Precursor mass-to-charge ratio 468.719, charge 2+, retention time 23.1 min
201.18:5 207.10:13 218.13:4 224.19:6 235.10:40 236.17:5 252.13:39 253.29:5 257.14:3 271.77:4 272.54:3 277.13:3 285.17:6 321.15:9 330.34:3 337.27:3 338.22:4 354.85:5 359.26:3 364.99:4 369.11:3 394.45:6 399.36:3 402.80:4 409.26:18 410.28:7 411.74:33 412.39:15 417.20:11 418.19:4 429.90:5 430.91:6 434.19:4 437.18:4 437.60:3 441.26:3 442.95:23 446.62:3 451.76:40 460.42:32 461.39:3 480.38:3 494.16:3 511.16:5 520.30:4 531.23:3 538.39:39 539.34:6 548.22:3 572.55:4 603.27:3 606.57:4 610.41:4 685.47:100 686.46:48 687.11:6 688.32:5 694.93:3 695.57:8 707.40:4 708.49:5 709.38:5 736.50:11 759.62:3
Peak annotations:
| m/z | ion |
|---|---|
| 685.47 | y5+ |
| 686.46 | y5+ isotope |
| 235.10 | b2-NH3+ |
| 252.13 | b2+ |
| 538.39 | y4+ |
| 411.74 | y6++ |
| 409.26 | y3+ |
| 321.15 | y2-NH3+ |
| 410.28 | y3+ isotope |
| 224.19 | a2+ |
| 539.34 | y4+ isotope |
| 520.30 | y4-H2O+ |
| 338.22 | y2+ |
| 399.36 | b3+ |
First choice: NHFEAYR
Assignment confidence: 98%
Molecular formula: C42H57N13O12; Backbone bonds with an ion: 5 of 6; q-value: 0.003; Neutral mass: 935.423 Da; Cleavage: one end was not made by the enzyme

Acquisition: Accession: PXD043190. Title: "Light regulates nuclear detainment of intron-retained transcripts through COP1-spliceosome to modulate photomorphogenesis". The sample was prepared from Arabidopsis thaliana. Recorded for this sample: genotype: DCS4 overexpression (Flag tag); treatment: immunoprecipitation bait DCS4 (Flag tag). The enzyme used for digestion was trypsin. Instrument: Orbitrap Fusion, HCD. Low-resolution MS/MS; allow 0.5 m/z on fragment masses.